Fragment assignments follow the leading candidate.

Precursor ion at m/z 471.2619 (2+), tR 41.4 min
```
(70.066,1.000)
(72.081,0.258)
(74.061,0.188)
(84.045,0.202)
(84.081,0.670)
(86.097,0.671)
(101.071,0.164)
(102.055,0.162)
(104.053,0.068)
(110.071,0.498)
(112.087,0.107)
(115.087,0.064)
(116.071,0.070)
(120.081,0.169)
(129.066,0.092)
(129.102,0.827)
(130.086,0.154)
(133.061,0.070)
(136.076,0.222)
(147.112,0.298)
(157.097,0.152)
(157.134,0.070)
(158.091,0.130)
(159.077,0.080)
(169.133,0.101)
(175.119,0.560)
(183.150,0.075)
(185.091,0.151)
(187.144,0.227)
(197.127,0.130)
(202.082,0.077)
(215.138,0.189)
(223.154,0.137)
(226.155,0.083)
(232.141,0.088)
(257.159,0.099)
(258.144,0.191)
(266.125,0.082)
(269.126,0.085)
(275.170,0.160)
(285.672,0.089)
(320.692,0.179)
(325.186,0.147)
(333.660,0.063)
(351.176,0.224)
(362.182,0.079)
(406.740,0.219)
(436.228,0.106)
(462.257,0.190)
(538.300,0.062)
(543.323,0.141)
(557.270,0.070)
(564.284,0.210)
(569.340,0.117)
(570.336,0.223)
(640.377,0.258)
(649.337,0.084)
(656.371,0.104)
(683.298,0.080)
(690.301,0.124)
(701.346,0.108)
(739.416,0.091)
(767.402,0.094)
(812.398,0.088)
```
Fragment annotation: 70.066: immonium P; 84.045: immonium E-18; 86.097: immonium L/I; 102.055: a1; 112.087: immonium R-17; 158.091: y1-17; 175.119: y1; 269.126: b2-17; 406.740: y7^2; 462.257: p-18^2; 557.270: b5; 569.340: y5; 656.371: y6; 767.402: b7
Putative peptide: ERSPSPLR, confident, 99%
Matched intensity: 31% | Bonds covered: 5 of 7 | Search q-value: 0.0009 | Protein: Calcium-regulated heat-stable protein 1 (CARHSP1, F7F6H6) | Residues: 28-35 | Measured neutral mass: 940.509 Da

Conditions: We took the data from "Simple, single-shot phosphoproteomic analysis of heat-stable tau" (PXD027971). Species in the dataset: Macaca mulatta and Rattus norvegicus. Sample conditions: material: dorsolateral prefrontal cortex; time: 19.5 years of age; age group: aged, low tau phosphorylation; extract: heat-stable fraction, total lysate (unenriched). The proteins had been digested by trypsin. Tandem mass spectra were obtained on Q Exactive.